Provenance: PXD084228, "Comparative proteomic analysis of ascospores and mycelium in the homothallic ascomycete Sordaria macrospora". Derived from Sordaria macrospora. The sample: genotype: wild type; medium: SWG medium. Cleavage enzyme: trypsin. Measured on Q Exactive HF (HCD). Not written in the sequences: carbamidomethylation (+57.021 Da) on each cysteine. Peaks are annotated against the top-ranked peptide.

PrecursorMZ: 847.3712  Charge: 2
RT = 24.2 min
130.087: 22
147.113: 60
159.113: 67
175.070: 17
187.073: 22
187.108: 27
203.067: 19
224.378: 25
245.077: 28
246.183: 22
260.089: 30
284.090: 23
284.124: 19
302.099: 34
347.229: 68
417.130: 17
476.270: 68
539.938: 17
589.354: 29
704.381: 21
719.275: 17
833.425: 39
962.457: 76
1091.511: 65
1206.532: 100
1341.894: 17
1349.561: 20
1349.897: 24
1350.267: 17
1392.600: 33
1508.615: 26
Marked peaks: y1 +K = 147.113, y2 +V = 246.183, y3 +T = 347.229, y4 +E = 476.270, y5 +I = 589.354, y6 +D = 704.381, y7 +E = 833.425, y9 +EE = 1091.511, y10 +D = 1206.532, y12 +GE = 1392.600, b2 +VS = 187.108, y1-NH3 = 130.087, b3-H2O = 284.124, a2 = 159.113, int(SD-CO) = 175.070, int(GE) = 187.073, int(SD) = 203.067, int(ED) = 245.077, int(SDG) = 260.089, int(DGE-H2O) = 284.090, int(DGE) = 302.099
Potential peptides:
  VSDGEDEEEDIETVK	0.99
PTMs: none
Molecular formula: C68H108N16O34
Error: +3.8 ppm
Matched intensity: 76%
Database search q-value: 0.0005
Species: Sordaria macrospora
Precursor neutral mass: 1692.728 Da
Residues whose order the peaks leave open: V1-S2, G4-E5